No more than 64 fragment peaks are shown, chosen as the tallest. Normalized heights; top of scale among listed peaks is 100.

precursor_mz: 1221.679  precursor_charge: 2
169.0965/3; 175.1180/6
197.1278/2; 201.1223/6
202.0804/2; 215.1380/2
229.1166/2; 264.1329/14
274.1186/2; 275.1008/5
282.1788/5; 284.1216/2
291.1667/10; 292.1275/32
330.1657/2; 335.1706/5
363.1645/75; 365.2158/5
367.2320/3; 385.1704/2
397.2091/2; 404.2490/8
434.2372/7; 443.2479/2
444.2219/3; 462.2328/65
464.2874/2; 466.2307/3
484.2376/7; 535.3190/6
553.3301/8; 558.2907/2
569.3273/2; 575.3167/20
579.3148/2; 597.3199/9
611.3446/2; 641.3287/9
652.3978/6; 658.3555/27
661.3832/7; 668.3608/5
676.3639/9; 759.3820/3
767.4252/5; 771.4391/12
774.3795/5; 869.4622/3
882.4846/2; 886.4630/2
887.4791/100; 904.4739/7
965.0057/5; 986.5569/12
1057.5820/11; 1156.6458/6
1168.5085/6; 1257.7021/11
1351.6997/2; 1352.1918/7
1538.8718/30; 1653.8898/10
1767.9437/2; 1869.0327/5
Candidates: {"(+57.02)-SFAVLTLDPALTVAVPEGTVISGK": "75%"}
Precursor neutral mass: 2441.343 Da
Peak identities: internal PA at 169.0965; internal VP at 197.1278; internal TV at 201.1223; internal LT at 215.1380; internal LD at 229.1166; a2+ at 264.1329; b2-H2O+ at 274.1186; internal PAL at 282.1788; internal DPA at 284.1216; y3+ at 291.1667; b2+ at 292.1275; internal TLD at 330.1657; a3+ at 335.1706; b3+ at 363.1645; internal VAVP at 367.2320; internal PEGT at 385.1704; internal LDPA at 397.2091; y4+ at 404.2490; a4+ at 434.2372; internal LTLD at 443.2479; b4-H2O+ at 444.2219; b4+ at 462.2328; internal PEGTV at 484.2376; internal PALTVA at 553.3301; b5+ at 575.3167; internal PEGTVI at 597.3199; b6-H2O+ at 658.3555; y7+ at 661.3832; b6+ at 676.3639; b7-H2O+ at 771.4391; y9-H2O+ at 869.4622; b8-H2O+ at 886.4630; y9+ at 887.4791; b8+ at 904.4739; y11+ at 1057.5820; y12+ at 1156.6458; y13+ at 1257.7021; y16+ at 1538.8718; y17+ at 1653.8898

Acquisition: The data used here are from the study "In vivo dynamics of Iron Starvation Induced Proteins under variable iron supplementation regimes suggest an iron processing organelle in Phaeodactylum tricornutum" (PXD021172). The sample analysed here came from Phaeodactylum tricornutum. Recorded for this sample: material: cells. Cleavage enzyme: trypsin. The mass spectrometer used for acquisition was Q Exactive Plus.